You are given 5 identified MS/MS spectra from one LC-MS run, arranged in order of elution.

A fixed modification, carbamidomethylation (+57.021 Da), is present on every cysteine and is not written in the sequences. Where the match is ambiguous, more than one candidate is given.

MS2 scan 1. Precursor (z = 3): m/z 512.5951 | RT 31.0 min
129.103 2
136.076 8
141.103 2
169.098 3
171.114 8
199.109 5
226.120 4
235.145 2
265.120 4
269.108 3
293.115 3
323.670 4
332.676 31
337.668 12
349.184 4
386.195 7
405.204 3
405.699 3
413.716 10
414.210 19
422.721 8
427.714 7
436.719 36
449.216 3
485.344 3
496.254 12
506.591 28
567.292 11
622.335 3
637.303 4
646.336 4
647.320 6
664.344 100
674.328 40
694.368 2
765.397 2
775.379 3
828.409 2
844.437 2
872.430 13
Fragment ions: 349.18 -> y3 | 496.25 -> y4 | 567.29 -> y5 | 664.34 -> y6 | 332.68 -> y6^2 | 765.40 -> y7 | 622.34 -> y11^2 | 293.12 -> b2 | 449.22 -> b3 | 674.33 -> b5 | 337.67 -> b5^2 | 386.20 -> b6^2 | 872.43 -> b7 | 436.72 -> b7^2 | 646.34 -> y6-18 | 647.32 -> y6-17 | 323.67 -> y6-18^2 | 844.44 -> y8-18 | 422.72 -> y8-18^2 | 427.71 -> b7-18^2 | 265.12 -> a2 | 506.59 -> precursor-18^3 | 141.10 -> internal-PA-28 | 169.10 -> internal-PA | 171.11 -> internal-PT-28 | 199.11 -> internal-PT | 226.12 -> internal-PQ | 136.08 -> Imm-Y
Likeliest peptide: YERPQPTPAFSSR, almost certain
Modified residues: none
Cleavages seen: 8 of 12
Measured neutral mass: 1534.763 Da

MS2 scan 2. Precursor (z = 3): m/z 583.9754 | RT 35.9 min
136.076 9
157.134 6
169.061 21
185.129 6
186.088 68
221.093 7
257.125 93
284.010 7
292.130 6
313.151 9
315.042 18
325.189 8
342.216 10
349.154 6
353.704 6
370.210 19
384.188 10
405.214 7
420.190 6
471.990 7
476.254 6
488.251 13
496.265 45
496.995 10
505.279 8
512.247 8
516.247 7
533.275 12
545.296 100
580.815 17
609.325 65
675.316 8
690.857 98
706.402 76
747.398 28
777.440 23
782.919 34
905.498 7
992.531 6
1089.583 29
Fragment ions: 496.27 -> y4 | 706.40 -> y6 | 353.70 -> y6^2 | 777.44 -> y7 | 905.50 -> y8 | 992.53 -> y9 | 1089.58 -> y10 | 545.30 -> y10^2 | 580.82 -> y11^2 | 609.33 -> y12^2 | 690.86 -> y13^2 | 747.40 -> y14^2 | 782.92 -> y15^2 | 186.09 -> b2 | 257.13 -> b3 | 370.21 -> b4 | 533.28 -> b5 | 488.25 -> y9-17^2 | 169.06 -> b2-17 | 516.25 -> b5-17 | 342.22 -> a4 | 505.28 -> a5 | 157.13 -> internal-AL-28 | 185.13 -> internal-AL | 221.09 -> internal-YG | 292.13 -> internal-YGA | 313.15 -> internal-PSQ | 384.19 -> internal-APSQ | 405.21 -> internal-ALYG | 476.25 -> internal-QALY | 136.08 -> Imm-Y
Likeliest peptide: GQALYGAPSQAPLPHSR, almost certain
Modified residues: none
Cleavages seen: 11 of 16
Measured neutral mass: 1748.904 Da

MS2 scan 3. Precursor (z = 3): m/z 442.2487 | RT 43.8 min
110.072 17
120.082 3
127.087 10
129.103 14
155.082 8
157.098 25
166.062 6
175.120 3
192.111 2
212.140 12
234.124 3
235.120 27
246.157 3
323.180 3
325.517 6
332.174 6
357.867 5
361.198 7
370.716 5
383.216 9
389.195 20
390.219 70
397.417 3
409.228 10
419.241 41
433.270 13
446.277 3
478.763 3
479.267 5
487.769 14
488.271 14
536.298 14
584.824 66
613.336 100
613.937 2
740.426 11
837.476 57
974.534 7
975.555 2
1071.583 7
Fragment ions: 175.12 -> y1 | 246.16 -> y2 | 383.22 -> y3 | 192.11 -> y3^2 | 740.43 -> y6 | 370.72 -> y6^2 | 837.48 -> y7 | 419.24 -> y7^2 | 974.53 -> y8 | 487.77 -> y8^2 | 1071.58 -> y9 | 536.30 -> y9^2 | 357.87 -> y9^3 | 584.82 -> y10^2 | 390.22 -> y10^3 | 613.34 -> y11^2 | 409.23 -> y11^3 | 157.10 -> b2 | 129.10 -> a2 | 127.09 -> internal-GP-28 | 155.08 -> internal-GP | 235.12 -> internal-PH | 332.17 -> internal-PPH | 389.20 -> internal-GPPH | 110.07 -> Imm-H | 120.08 -> Imm-F | 488.27 -> y8^2 iso1
Likeliest peptide: VGPPHPPFLHAR, almost certain
Modified residues: none
Cleavages seen: 9 of 11
Measured neutral mass: 1323.724 Da

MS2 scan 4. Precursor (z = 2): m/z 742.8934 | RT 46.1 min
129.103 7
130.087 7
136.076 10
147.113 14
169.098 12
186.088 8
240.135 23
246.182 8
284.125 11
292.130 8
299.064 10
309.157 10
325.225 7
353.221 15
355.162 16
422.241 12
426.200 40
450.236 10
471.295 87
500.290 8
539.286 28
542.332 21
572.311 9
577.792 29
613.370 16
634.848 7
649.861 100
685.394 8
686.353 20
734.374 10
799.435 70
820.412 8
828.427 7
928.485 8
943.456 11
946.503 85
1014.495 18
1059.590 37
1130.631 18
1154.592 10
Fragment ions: 147.11 -> y1 | 246.18 -> y2 | 471.30 -> y4 | 542.33 -> y5 | 613.37 -> y6 | 799.44 -> y8 | 946.50 -> y9 | 1059.59 -> y10 | 1130.63 -> y11 | 649.86 -> y13^2 | 284.13 -> b3 | 355.16 -> b4 | 426.20 -> b5 | 539.29 -> b6 | 686.35 -> b7 | 943.46 -> b10 | 1014.50 -> b11 | 129.10 -> y1-18 | 130.09 -> y1-17 | 928.49 -> y9-18 | 734.37 -> precursor-17^2 | 169.10 -> internal-AP | 240.14 -> internal-APA | 353.22 -> internal-PAAL | 500.29 -> internal-PAALF
Likeliest peptide: N[Deamidated]APAALFGEAAPQVK, almost certain
Modified residues: deamidation on N1
Cleavages seen: 11 of 14
Measured neutral mass: 1483.772 Da

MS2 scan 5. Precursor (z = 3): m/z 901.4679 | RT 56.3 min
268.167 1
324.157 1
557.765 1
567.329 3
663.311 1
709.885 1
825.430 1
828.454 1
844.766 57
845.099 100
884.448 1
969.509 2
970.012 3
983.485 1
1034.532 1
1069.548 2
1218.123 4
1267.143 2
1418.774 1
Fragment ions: 567.33 -> y5 | 884.45 -> y7 | 1418.77 -> y12 | 709.89 -> y12^2 | 969.51 -> y17^2 | 1069.55 -> y19^2 | 1218.12 -> y22^2 | 844.77 -> y23^3 | 268.17 -> b3 | 845.10 -> y23^3 iso1 | 970.01 -> y17^2 iso1
Likeliest peptide: GLPPEAAEGPEVHPNPLLWMPPPTR, highly likely
Modified residues: none
Cleavages seen: 7 of 24
Measured neutral mass: 2701.382 Da

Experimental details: Source organism: Homo sapiens. Fragmentation | HCD.